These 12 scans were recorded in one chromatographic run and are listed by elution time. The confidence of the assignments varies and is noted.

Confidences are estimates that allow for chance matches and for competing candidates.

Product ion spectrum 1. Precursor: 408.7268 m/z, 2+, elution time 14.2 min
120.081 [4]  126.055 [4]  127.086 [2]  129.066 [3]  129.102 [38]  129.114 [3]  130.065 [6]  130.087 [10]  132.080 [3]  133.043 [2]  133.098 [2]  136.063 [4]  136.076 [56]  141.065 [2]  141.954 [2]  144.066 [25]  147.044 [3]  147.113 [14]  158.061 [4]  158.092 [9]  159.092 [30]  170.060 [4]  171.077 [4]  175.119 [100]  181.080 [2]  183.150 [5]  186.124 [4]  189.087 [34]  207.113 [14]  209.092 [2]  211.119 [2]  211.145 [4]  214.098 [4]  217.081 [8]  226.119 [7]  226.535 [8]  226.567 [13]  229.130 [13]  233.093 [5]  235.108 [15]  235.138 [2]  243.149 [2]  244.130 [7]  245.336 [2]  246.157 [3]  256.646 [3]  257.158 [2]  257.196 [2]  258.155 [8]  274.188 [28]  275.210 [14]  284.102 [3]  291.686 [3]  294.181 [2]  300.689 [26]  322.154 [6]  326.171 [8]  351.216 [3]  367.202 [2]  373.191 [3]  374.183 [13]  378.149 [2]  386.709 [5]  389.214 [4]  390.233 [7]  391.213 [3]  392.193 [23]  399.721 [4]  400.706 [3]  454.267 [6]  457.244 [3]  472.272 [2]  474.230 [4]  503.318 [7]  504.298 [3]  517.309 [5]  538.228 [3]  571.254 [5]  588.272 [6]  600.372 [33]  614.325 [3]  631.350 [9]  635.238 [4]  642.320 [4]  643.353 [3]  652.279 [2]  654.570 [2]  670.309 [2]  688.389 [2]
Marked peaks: 147.11 = y(1) +K; 275.21 = y(2) +K; 390.23 = y(3) +D; 503.32 = y(4) +L; 600.37 = y(5) +P; 300.69 = y(5)(2+); 351.22 = y(6)(2+) +T; 217.08 = b(2) +DT; 129.10 = y(1)-H2O; 130.09 = y(1)-NH3; 257.20 = y(2)-H2O; 291.69 = y(5)-H2O(2+); 189.09 = a(2); 399.72 = prec-H2O(2+); 326.17 = internal PLD; 454.27 = internal PLDK
Leading candidate: DTPLDKK
Posterior probability: 95%
Formula: C35H61N9O13; Cleavages seen: 6 of 6; Species: Fervidobacterium pennivorans; Stretches of unproven order: none

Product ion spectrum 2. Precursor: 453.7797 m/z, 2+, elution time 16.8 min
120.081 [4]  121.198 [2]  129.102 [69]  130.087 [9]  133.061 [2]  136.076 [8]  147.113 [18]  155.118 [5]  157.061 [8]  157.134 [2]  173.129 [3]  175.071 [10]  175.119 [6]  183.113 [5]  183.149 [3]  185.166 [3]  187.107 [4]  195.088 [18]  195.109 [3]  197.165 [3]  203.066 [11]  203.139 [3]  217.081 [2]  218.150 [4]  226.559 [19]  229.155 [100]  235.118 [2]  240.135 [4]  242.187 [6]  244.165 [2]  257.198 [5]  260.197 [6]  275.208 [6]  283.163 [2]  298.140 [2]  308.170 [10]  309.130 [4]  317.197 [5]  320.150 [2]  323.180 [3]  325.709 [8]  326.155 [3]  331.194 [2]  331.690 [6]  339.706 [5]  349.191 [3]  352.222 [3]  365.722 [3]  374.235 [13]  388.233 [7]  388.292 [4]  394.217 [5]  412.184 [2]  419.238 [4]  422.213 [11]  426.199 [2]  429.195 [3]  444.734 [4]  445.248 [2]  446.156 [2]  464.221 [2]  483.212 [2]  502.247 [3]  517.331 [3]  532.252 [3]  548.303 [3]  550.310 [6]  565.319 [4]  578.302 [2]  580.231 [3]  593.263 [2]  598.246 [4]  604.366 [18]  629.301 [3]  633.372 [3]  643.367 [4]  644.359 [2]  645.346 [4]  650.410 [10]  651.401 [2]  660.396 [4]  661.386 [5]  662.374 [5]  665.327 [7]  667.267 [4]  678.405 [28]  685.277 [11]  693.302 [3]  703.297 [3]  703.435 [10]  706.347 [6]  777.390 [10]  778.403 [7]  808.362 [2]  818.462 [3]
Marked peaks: -
Leading candidate: no peptide assigned

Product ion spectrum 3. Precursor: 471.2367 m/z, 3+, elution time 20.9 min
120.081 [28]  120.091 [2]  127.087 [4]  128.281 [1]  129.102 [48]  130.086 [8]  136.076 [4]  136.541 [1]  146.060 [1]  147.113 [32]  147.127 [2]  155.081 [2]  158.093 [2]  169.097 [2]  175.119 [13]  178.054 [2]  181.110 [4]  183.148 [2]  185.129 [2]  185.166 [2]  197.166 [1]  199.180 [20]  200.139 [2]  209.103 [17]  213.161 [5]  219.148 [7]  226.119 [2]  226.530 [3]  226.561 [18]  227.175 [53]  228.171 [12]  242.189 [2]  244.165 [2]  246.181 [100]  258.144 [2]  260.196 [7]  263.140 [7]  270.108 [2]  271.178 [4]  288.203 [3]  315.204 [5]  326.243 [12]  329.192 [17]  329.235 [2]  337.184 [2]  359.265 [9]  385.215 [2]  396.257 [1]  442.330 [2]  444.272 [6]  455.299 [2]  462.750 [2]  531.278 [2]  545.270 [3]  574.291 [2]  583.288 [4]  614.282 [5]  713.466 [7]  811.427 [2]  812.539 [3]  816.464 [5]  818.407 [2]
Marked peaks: -
Leading candidate: unassigned

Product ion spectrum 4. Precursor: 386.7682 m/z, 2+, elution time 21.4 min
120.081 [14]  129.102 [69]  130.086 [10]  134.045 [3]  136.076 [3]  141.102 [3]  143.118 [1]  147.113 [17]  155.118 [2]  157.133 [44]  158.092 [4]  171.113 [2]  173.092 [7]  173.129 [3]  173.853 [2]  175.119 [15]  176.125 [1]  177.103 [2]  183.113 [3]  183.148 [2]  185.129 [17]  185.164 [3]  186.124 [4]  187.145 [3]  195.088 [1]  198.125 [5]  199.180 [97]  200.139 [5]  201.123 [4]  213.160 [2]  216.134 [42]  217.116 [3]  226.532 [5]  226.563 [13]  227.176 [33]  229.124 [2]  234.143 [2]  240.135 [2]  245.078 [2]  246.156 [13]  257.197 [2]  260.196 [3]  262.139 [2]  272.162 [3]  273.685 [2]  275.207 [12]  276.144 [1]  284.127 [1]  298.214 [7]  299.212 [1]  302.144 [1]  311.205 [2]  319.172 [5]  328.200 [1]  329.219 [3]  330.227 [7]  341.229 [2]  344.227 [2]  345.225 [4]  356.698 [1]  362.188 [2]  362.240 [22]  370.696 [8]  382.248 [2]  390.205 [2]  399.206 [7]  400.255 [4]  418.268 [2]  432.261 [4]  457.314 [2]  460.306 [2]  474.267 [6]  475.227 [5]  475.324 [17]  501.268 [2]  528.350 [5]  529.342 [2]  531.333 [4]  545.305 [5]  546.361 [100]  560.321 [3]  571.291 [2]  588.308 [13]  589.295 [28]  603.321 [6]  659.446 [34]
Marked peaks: 147.11 = y(1) +K; 275.21 = y(2) +K; 362.24 = y(3) +S; 475.32 = y(4) +L; 546.36 = y(5) +A; 273.69 = y(5)(2+); 659.45 = y(6) +L; 330.23 = y(6)(2+); 227.18 = b(2) +LL; 298.21 = b(3) +A; 129.10 = y(1)-H2O; 130.09 = y(1)-NH3; 257.20 = y(2)-H2O; 344.23 = y(3)-H2O; 457.31 = y(4)-H2O; 528.35 = y(5)-H2O; 199.18 = a(2); 157.13 = internal LA-CO; 173.13 = internal LS-CO; 183.11 = internal LS-H2O; 185.13 = internal LA; 198.13 = internal SK-H2O; 201.12 = internal LS; 216.13 = internal SK; 272.16 = internal ALS; 329.22 = internal LSK; 400.26 = internal ALSK
Leading candidate: LLALSKK
Posterior probability: 95%
Formula: C36H69N9O9; Cleavages seen: 6 of 6; Species: Fervidobacterium pennivorans; Stretches of unproven order: none

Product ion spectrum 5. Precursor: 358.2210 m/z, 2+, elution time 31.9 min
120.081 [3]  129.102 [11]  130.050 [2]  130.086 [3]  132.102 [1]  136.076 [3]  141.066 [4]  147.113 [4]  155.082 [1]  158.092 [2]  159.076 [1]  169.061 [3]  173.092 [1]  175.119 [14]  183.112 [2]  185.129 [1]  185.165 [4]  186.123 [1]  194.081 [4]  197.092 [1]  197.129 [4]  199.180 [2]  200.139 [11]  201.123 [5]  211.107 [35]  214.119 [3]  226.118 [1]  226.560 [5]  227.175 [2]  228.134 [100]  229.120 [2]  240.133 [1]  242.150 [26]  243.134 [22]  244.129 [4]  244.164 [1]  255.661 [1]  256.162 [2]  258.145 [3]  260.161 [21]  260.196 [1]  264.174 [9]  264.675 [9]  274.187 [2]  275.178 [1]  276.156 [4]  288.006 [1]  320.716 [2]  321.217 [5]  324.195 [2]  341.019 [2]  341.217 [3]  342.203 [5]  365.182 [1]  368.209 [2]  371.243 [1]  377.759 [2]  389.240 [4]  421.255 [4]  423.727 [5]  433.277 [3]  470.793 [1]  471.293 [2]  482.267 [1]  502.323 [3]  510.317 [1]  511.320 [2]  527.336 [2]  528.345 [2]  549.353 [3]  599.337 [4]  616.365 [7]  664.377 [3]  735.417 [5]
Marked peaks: -
Leading candidate: not identified

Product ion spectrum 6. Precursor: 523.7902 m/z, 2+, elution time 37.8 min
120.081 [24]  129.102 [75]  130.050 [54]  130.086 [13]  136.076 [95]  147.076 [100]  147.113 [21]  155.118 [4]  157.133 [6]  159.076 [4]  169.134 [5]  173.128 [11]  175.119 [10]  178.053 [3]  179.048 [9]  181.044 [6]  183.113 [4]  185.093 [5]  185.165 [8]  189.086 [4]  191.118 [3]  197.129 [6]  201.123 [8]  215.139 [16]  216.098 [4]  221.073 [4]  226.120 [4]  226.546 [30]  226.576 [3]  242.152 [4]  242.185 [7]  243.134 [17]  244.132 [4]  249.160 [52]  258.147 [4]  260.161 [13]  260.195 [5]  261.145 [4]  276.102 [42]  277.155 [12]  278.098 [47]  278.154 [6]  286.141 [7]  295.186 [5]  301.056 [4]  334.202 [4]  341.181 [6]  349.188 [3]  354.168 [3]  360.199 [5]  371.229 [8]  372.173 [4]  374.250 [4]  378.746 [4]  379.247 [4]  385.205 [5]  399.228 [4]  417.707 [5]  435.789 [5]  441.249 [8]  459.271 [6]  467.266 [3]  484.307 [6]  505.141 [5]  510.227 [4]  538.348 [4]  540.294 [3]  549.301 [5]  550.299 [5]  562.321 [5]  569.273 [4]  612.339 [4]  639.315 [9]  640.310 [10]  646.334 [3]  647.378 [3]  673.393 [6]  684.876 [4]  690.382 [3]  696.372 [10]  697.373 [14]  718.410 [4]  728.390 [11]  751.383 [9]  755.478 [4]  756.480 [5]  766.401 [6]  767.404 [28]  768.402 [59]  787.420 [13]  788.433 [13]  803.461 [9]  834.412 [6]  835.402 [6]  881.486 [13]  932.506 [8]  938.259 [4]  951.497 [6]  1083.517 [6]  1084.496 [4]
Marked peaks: -
Leading candidate: unassigned

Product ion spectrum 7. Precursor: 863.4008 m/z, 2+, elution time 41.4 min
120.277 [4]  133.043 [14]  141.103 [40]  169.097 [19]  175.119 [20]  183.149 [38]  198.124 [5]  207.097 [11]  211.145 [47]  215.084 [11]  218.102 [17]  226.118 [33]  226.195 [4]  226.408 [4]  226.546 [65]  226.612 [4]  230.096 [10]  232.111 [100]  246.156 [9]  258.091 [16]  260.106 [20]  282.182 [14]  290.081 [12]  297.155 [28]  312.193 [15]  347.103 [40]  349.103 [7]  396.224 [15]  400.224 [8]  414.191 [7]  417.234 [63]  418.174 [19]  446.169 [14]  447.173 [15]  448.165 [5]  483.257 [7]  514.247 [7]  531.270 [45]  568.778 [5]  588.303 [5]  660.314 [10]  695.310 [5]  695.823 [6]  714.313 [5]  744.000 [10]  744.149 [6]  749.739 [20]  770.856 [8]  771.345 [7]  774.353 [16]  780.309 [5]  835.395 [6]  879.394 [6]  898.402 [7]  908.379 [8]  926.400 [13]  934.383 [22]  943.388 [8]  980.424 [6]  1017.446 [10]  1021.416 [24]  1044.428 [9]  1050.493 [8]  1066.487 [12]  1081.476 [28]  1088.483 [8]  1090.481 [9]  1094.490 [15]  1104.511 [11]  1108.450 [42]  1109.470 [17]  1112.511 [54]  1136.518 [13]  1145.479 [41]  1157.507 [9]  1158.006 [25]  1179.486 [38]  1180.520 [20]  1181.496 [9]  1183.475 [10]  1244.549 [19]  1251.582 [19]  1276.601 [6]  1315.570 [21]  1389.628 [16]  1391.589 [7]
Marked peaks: -
Leading candidate: no peptide assigned

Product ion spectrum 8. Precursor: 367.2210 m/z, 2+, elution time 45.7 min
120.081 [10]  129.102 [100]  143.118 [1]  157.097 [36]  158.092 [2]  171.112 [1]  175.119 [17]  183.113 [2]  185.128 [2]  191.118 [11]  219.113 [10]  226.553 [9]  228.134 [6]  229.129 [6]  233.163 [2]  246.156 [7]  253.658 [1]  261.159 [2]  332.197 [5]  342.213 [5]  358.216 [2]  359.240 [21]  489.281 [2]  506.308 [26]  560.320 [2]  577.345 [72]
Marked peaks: 175.12 = y(1) +R; 246.16 = y(2) +A; 359.24 = y(3) +L; 506.31 = y(4) +F; 253.66 = y(4)(2+); 577.35 = y(5) +A; 157.10 = b(2) +GV; 228.13 = b(3) +A; 158.09 = y(1)-NH3; 229.13 = y(2)-NH3; 342.21 = y(3)-NH3; 489.28 = y(4)-NH3; 560.32 = y(5)-NH3; 129.10 = a(2); 358.22 = prec-H2O(2+); 143.12 = internal VA-CO; 171.11 = internal VA; 185.13 = internal LA; 191.12 = internal AF-CO; 219.11 = internal AF; 233.16 = internal FL-CO; 261.16 = internal FL; 332.20 = internal AFL; 120.08 = Imm-F
Leading candidate: GVAFLAR
Posterior probability: 85%
Formula: C34H56N10O8; Cleavages seen: 5 of 6; Species: Fervidobacterium pennivorans; Stretches of unproven order: G1-V2

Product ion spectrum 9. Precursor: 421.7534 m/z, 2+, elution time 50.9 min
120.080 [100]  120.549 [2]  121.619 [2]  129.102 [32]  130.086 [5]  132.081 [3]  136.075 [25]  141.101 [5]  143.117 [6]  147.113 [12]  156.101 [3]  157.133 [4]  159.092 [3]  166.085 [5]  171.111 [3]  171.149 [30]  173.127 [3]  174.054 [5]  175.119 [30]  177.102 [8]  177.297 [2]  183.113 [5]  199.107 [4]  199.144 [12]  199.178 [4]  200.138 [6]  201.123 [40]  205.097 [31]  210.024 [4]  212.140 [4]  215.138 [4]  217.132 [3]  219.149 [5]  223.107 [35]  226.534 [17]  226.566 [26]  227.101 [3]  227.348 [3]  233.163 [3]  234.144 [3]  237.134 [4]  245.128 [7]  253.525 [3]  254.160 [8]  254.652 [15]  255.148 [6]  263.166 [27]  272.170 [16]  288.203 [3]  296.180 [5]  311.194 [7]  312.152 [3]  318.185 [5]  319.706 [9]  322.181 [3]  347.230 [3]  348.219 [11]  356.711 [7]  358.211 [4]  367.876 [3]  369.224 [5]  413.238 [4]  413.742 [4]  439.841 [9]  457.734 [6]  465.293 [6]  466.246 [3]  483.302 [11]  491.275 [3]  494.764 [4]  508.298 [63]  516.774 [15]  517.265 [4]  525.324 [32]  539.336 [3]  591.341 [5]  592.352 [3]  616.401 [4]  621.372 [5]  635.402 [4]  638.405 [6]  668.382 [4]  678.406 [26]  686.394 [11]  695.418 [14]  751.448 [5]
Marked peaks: -
Leading candidate: no reliable match

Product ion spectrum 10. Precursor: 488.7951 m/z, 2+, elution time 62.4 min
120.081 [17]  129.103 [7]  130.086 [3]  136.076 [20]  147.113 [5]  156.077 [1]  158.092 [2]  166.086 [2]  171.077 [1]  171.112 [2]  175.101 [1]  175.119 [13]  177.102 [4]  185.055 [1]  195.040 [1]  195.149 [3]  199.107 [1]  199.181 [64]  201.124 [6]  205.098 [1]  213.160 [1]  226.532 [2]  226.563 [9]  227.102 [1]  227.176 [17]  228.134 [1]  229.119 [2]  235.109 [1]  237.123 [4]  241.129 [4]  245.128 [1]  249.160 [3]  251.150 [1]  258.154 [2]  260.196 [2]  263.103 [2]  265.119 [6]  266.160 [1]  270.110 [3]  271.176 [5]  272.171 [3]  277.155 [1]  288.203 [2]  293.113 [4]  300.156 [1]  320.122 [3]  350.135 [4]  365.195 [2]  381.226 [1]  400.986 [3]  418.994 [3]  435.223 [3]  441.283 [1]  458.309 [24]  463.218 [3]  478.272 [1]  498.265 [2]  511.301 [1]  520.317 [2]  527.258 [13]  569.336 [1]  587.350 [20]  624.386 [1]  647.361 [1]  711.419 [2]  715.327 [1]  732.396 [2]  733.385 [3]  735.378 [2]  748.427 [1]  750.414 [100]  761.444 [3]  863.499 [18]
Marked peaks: 175.12 = y(1) +R; 288.20 = y(2) +I; 458.31 = y(4) +GL; 587.35 = y(5) +E; 750.41 = y(6) +Y; 863.50 = y(7) +I; 227.18 = b(2) +II; 158.09 = y(1)-NH3; 271.18 = y(2)-NH3; 441.28 = y(4)-NH3; 569.34 = y(5)-H2O; 733.39 = y(6)-NH3; 199.18 = a(2); 171.11 = internal GL; 249.16 = internal IY-CO; 265.12 = internal YE-CO; 277.16 = internal IY; 293.11 = internal YE; 300.16 = internal EGL; 350.14 = internal YEG; 463.22 = internal IYEG; 136.08 = Imm-Y
Leading candidate: IIYEGLIR
Posterior probability: 98%
Formula: C46H77N11O12; Cleavages seen: 6 of 7; Species: Fervidobacterium pennivorans; Stretches of unproven order: G5-L6

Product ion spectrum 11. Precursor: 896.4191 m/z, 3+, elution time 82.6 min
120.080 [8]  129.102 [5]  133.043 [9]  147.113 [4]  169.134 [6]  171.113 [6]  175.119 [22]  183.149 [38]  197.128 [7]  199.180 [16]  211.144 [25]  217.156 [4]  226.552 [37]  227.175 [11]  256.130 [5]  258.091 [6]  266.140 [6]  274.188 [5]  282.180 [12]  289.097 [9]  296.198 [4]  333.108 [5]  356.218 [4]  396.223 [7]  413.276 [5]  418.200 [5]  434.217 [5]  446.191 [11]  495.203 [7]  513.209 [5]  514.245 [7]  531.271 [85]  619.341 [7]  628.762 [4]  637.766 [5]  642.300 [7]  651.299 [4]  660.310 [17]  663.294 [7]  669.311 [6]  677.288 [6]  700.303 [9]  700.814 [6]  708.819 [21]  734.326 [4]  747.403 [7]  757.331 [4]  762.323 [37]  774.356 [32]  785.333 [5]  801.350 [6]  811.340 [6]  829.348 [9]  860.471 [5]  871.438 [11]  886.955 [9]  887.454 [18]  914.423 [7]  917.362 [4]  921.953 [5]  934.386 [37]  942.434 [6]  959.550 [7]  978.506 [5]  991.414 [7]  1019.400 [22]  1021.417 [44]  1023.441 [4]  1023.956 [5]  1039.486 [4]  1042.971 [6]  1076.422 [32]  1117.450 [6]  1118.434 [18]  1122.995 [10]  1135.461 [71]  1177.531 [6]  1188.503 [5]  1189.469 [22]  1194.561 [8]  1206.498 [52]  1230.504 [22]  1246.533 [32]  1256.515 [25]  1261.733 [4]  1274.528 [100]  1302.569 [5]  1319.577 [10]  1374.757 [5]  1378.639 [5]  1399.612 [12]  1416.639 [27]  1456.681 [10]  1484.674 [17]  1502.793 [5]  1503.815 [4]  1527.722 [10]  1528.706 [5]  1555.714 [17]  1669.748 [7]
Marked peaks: -
Leading candidate: no reliable match

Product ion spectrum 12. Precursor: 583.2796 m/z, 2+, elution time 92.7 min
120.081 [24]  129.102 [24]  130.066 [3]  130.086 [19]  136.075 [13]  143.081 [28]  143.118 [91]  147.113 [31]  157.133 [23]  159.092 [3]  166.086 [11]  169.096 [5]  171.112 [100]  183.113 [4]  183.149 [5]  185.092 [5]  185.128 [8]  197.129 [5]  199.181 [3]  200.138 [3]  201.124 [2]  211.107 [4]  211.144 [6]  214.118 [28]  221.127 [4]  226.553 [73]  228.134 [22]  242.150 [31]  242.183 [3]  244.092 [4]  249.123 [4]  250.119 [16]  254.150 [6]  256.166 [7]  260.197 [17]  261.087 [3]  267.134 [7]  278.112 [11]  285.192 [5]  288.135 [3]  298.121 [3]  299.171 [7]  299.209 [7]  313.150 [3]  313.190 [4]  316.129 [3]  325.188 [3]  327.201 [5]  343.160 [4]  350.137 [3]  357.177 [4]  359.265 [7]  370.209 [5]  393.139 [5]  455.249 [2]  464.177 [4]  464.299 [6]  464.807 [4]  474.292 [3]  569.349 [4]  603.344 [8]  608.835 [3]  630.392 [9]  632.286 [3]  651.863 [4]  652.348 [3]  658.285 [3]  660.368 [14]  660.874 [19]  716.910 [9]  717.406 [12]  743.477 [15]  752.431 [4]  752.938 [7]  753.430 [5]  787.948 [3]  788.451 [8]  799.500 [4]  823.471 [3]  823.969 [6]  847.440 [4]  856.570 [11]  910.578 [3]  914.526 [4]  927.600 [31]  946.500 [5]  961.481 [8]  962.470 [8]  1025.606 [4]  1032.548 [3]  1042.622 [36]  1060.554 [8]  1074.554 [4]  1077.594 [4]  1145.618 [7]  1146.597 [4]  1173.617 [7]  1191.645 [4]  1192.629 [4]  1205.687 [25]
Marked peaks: -
Leading candidate: unassigned

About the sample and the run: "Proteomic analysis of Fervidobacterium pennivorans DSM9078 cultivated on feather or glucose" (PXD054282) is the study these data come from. Sample: Fervidobacterium pennivorans DSM 9078. The sample: strain: DSM 9078; genome: CP003260. Enzyme used for proteolysis: trypsin. The mass spectrometer was Orbitrap Exploris 480.